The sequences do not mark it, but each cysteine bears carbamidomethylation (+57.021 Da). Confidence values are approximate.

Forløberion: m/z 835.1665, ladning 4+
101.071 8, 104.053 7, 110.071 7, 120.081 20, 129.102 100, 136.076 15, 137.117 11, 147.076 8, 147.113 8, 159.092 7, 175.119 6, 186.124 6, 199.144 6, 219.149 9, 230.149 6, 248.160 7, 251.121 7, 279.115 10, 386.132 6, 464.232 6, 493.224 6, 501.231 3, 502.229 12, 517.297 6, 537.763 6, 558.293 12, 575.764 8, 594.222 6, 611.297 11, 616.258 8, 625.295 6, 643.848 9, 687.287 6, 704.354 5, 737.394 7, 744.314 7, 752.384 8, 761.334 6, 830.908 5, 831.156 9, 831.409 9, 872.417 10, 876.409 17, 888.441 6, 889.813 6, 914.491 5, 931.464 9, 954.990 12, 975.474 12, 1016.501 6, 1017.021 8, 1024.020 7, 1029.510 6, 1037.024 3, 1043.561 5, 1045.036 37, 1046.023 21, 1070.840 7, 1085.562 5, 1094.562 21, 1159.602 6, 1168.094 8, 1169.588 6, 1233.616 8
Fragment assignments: 147.11 is y1; 248.16 is y2; 558.29 is y4; 914.49 is y7; 1029.51 is y8; 737.39 is y12(2+); 931.46 is y15(2+); 1045.04 is y18(2+); 1094.56 is y19(2+); 1168.09 is y20(2+); 1233.62 is y21(2+); 501.23 is b4; 251.12 is b4(2+); 616.26 is b5; 687.29 is b6; 744.31 is b7; 872.42 is b8; 502.23 is b9(2+); 575.76 is b10(2+); 625.30 is b11(2+); 129.10 is y1-18; 230.15 is y2-18; 1085.56 is y19-18(2+); 1159.60 is y20-17(2+); 493.22 is b9-18(2+); 830.91 is p-17(4+); 186.12 is internal-GK; 279.12 is internal-MF; 464.23 is internal-GKMF; 104.05 is immonium M; 120.08 is immonium F; 136.08 is immonium Y; 159.09 is immonium W; 831.16 is p-17(4+) 13C; 831.41 is p-17(4+) 13C2
Peptide call: KNEEDAGKMFVGGLSWDTSKKDLKDYFTK
Confidence in the match: very strong
Could also be: nothing close
Modifications: none | Formula: C149H229N37O48S | Theoretical neutral mass: 3336.6336 Da | Mass error: +1.0 ppm | Intensity explained: 64% | Backbone bonds with an ion: 15 of 28 | From protein: Heterogeneous nuclear ribonucleoprotein A/B (HNRNPAB, Q99729) | Location: 63-91 | Observed mass: 3336.637 Da

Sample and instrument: Species: Homo sapiens. Recorded for this sample: strain: MCF-7; material: cell lysate; method: SILAC, Q Exactive; silac pair: MCF-7 vs MCF-7 control. Fragmentation | HCD.